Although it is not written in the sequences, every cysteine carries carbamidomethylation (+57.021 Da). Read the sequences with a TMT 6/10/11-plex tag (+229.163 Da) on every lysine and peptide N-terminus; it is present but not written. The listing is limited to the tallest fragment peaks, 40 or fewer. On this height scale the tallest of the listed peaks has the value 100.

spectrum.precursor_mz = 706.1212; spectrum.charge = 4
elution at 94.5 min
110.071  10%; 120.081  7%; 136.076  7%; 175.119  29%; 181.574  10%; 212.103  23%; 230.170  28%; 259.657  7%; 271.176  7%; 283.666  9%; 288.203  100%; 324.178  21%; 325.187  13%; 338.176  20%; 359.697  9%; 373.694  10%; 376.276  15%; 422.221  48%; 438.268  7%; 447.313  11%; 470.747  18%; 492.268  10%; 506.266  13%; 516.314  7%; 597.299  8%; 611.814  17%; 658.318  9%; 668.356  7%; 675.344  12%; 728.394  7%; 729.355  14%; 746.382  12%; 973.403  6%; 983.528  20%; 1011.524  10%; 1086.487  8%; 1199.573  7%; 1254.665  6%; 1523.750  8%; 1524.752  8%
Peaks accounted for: y1 +R at 175.12, y2 +L at 288.20, y4 +LD at 516.31, y6 +PD at 728.39, b3 +RCE at 675.34, b3^2 at 338.18, b4 +A at 746.38, b4^2 at 373.69, b5^2 +P at 422.22, b6^2 +P at 470.75, b7 +A at 1011.52, b7^2 at 506.27, b9^2 +PN at 611.81, b10^2 +L at 668.36, y2-17 at 271.18, b3-17 at 658.32, b4-17 at 729.36, a7 at 983.53, PN internal at 212.10, PNL internal at 325.19, PNLL internal at 438.27, tag ion at 230.17
Peptide candidates: {"RCEAPPAPNLLLTCDRPDLDLR": 0.99}
Mods: only the fixed ones; Precursor mass error: -0.7 ppm; Share of listed intensity explained: 72%; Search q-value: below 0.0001

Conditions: The specimen is from Mus musculus. The sample: strain: C57BL/6J background; material: hippocampus; time: postnatal day 20; extract: total proteome (phospho-enrichment flow-through), high-pH reversed-phase fraction; tmt mix: 5 control and 5 Ndr1/2 double knockout hippocampi; fraction: high-pH fraction 4. enzyme=trypsin. Precursors were fragmented using HCD; instrument: Orbitrap Eclipse.